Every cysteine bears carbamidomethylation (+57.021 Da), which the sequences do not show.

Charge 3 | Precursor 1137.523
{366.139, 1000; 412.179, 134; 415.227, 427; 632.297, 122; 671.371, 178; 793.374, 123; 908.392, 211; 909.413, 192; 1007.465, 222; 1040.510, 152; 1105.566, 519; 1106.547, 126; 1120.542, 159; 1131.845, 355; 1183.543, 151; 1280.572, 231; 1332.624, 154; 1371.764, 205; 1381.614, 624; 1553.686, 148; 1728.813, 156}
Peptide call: [-17.0265]-QSSFKADVQAHGEGQEFSITCLVDEEEMKK - highly likely
Modifications: cyclisation to pyroglutamate on the N-terminus | Elemental formula: C145H224N38O53S2 | Explained intensity: 48% | Cleavages seen: 11 of 29 | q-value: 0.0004 | Organism: Homo sapiens | Measured neutral mass: 3409.547 Da
Fragment matches: 793.374 [y6]; 908.392 [y7]; 1007.465 [y8]; 1120.542 [y9]; 1280.572 [y10]; 1381.614 [y11]; 1728.813 [y14]; 1183.543 [y20^2+]; 1332.624 [y23^2+]; 632.297 [b6]; 1553.686 [b15]; 1131.845 [prec-NH3^3+]

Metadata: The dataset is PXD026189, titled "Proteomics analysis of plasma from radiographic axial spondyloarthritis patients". Source organism: Homo sapiens. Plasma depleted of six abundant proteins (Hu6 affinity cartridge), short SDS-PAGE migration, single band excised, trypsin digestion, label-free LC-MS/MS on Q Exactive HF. Proteins were cut into peptides with trypsin. Spectra were acquired on Q Exactive HF.